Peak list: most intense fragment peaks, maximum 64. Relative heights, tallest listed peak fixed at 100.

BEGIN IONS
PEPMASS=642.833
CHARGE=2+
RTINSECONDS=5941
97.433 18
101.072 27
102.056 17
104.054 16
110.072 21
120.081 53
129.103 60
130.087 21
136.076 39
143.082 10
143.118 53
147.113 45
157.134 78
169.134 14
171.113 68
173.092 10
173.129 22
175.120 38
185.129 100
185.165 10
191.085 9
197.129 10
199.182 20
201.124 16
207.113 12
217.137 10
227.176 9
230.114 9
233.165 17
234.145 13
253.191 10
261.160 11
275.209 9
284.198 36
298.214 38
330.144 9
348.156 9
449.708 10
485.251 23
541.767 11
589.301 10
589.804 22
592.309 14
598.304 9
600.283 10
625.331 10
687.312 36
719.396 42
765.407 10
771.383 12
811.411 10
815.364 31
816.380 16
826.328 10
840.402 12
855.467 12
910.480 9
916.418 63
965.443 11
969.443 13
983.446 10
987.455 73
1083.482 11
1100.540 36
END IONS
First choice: ALLATQSDYFR [near certain]
PTMs: none; Molecular formula: C58H89N15O18; Matched intensity: 48%; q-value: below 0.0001; Source protein: Kelch-like protein 15 (Klhl15, A2AAX3); Observed mass: 1283.651 Da
Peak assignments: 101.072 [immonium Q], 120.081 [immonium F], 136.076 [immonium Y], 157.134 [a2], 173.092 [int. AT], 175.120 [y1], 185.129 [b2], 199.182 [int. LL-CO], 227.176 [int. LL], 230.114 [int. TQ], 298.214 [b3], 449.708 [y7-H2O 2+], 485.251 [y3], 541.767 [y9-H2O 2+], 600.283 [y4], 687.312 [y5], 815.364 [y6], 916.418 [y7], 969.443 [y8-H2O], 987.455 [y8], 1100.540 [y9]

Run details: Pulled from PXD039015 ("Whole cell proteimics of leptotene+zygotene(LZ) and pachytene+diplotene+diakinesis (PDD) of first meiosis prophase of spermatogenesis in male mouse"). The sample was taken from Mus musculus. Digested with trypsin. Mass spectrometer: Q Exactive Plus. Fragmentation method: HCD.